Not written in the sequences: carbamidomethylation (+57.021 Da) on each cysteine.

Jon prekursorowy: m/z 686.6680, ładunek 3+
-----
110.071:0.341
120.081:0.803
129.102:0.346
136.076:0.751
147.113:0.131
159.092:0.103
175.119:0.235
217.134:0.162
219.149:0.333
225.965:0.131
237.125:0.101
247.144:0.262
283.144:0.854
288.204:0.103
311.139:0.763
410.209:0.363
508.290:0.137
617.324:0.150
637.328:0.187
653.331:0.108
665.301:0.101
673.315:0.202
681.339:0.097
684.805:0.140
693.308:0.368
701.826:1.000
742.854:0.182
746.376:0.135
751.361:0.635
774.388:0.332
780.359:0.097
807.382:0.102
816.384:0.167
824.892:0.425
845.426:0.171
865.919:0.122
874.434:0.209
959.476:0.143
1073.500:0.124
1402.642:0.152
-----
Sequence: FYVFVGGNTNNAHESFVR
ID confidence: secure
Modifications: none
Molecular formula: C94H132N26O27
Theoretical neutral mass: 2056.9755 Da
Intensity explained: 82%
Bonds covered: 12 of 17
Observed mass: 2056.982 Da
Order taken from the database: F1-Y2, G7-T9, S15-V17
Annotated peaks:
175.119,y1
508.290,y4
637.328,y5
774.388,y6
845.426,y7
959.476,y8
1073.500,y9
673.315,y12^2+
1402.642,y13
701.826,y13^2+
751.361,y14^2+
824.892,y15^2+
874.434,y16^2+
311.139,b2
410.209,b3
693.308,y13-17^2+
742.854,y14-17^2+
816.384,y15-17^2+
865.919,y16-17^2+
283.144,a2
219.149,int(VF-28)
247.144,int(VF)
110.071,immonium H
120.081,immonium F
136.076,immonium Y

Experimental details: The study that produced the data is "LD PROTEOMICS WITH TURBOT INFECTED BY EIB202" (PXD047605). The analysed material came from Scophthalmus maximus. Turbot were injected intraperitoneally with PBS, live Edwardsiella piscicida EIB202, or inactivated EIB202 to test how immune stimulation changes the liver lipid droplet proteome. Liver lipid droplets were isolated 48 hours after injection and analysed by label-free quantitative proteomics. Sample details: material: liver lipid droplets; time: 48 hours post-injection; treatment: PBS injection (control). The proteins had been digested by trypsin. Tandem mass spectra were obtained on Q Exactive HF by means of HCD fragmentation.